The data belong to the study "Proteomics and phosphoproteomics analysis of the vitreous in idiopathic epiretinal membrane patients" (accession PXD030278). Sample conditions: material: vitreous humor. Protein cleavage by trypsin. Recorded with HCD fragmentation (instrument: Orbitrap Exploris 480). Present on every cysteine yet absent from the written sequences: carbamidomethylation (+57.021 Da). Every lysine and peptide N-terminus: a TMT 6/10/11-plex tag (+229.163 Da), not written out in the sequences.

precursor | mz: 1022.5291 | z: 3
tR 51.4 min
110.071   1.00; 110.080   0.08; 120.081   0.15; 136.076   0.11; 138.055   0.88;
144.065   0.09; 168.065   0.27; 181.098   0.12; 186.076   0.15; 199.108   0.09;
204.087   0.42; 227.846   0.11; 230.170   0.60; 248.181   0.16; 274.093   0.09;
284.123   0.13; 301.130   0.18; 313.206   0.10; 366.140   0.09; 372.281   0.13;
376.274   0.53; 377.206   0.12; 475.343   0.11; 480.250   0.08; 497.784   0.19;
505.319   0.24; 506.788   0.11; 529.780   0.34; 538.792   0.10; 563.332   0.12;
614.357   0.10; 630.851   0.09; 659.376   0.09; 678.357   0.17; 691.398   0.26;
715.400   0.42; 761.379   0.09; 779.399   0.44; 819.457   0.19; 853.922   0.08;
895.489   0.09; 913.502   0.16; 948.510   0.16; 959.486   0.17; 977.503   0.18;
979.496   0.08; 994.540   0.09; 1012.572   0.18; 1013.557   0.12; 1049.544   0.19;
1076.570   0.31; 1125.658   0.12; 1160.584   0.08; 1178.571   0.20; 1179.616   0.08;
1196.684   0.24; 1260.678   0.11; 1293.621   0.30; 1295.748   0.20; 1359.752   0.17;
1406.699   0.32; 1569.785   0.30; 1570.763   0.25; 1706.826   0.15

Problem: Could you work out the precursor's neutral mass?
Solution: 3064.565 Da = 3 × (m/z − 1.00728).

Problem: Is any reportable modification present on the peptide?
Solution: Yes, the peptide is modified: oxidation on M1.

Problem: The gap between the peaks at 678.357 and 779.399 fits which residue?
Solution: A difference of 101.042 is observed; it matches threonine (T), residue mass 101.048.

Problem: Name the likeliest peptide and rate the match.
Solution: M(ox)IGMTPTVIAVHYLDETEQWEK
Estimated confidence: high

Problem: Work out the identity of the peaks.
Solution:
110.071	imm(H)
136.076	imm(Y)
181.098	internal TP-H2O
199.108	internal TP
230.170	whole tag
301.130	internal HY
376.274	y1
377.206	b1
505.319	y2
614.357	b4-CH4SO
678.357	b4
691.398	y3
715.400	b5-CH4SO
761.379	b5-H2O
779.399	b5
819.457	y4
853.922	y11^2
913.502	b7-CH4SO
948.510	y5
959.486	b7-H2O
977.503	b7
1012.572	b8-CH4SO
1049.544	y6
1076.570	b8
1125.658	b9-CH4SO
1160.584	y7-H2O
1178.571	y7
1260.678	b10
1293.621	y8
1359.752	b11
1406.699	y9
1569.785	y10
1706.826	y11